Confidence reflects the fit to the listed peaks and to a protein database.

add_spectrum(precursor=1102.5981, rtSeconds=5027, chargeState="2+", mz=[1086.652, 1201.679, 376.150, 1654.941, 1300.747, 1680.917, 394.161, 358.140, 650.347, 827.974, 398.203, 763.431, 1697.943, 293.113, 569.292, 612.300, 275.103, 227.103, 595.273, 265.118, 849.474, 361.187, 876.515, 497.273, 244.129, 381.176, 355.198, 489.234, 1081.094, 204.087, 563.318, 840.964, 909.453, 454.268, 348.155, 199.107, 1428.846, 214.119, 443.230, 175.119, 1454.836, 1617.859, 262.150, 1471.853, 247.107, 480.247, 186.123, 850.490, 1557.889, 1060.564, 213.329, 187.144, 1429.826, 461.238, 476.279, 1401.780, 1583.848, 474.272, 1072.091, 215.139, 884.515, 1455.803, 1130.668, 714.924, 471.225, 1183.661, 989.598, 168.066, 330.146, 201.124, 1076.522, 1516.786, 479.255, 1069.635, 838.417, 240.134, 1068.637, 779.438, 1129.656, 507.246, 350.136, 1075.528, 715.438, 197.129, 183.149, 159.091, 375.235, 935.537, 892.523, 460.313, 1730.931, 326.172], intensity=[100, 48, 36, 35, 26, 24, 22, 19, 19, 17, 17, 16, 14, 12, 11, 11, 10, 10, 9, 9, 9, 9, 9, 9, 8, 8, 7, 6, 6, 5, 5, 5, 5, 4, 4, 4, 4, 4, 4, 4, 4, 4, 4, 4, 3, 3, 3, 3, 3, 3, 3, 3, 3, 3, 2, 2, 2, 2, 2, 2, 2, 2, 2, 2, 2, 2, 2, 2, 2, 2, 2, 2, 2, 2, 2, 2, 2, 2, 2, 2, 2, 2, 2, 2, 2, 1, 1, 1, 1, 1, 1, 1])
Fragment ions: -
Peptide candidates: no reliable match

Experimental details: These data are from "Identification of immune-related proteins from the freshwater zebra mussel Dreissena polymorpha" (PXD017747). The sample is from Dreissena polymorpha. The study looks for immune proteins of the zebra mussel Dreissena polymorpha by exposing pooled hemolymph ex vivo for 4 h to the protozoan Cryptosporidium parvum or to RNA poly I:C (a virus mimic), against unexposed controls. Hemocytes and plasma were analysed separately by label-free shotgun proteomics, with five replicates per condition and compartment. Protein digestion was performed with trypsin. For these measurements the instrument was Q Exactive HF.